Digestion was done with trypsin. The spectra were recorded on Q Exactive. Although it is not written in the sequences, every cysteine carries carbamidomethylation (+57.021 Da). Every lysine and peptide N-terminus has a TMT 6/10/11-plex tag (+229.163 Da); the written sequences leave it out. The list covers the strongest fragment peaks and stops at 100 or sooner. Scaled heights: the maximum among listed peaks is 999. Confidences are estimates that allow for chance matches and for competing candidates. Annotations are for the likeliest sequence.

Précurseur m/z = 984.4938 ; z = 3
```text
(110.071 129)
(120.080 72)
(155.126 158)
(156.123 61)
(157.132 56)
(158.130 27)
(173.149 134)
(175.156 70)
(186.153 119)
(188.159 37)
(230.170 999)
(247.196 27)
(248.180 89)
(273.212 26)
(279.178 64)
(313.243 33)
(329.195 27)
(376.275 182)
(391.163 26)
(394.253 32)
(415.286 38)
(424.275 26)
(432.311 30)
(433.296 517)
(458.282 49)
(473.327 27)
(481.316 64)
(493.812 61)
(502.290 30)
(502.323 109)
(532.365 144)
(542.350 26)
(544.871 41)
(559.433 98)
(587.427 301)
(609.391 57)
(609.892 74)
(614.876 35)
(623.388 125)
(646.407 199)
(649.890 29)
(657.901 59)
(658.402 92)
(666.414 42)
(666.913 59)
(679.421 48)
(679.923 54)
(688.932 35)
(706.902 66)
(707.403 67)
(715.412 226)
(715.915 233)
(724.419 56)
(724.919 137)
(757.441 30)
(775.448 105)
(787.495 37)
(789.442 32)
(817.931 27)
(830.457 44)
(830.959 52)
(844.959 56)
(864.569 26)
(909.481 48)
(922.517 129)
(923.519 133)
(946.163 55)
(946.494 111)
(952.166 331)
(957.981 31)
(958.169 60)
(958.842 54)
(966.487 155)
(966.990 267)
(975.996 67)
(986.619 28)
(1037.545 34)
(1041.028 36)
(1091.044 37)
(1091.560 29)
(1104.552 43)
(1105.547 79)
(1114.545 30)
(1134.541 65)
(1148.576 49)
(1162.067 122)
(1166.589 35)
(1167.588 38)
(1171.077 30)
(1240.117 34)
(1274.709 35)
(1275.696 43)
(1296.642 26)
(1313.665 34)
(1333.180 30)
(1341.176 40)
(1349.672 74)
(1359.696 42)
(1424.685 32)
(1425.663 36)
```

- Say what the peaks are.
  376.275 [y1 +K] | 433.296 [y2 +G] | 532.365 [y3 +V] | 646.407 [y4 +N] | 775.448 [y5 +E] | 922.517 [y6 +F] | 1037.545 [y7 +D] | 1166.589 [y8 +E] | 587.427 [b1 +K] | 424.275 [b3^2 +PY] | 502.323 [b4^2 +R] | 623.388 [b6^2 +IE] | 415.286 [y2-18] | 757.441 [y5-18] | 1148.576 [y8-18] | 986.619 [b4-17] | 493.812 [b4-17^2] | 614.876 [b6-17^2] | 657.901 [b7-98^2] | 715.412 [b8-98^2] | 966.487 [b12-98^2] | 1104.552 [b14-98^2] | 559.433 [a1] | 391.163 [internal-FEN] | 120.080 [imm. F] | 230.170 [whole tag] | 658.402 [b7-98^2+i] | 715.915 [b8-98^2+i] | 923.519 [y6+i] | 966.990 [b12-98^2+i] | 1167.588 [y8+i]

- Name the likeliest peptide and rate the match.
  * KPYRIES[Phospho]DEEEDFENVGK - high, 99%

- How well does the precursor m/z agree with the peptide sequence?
  Referenced to the computed m/z of 984.4929, the error is +0.9 ppm.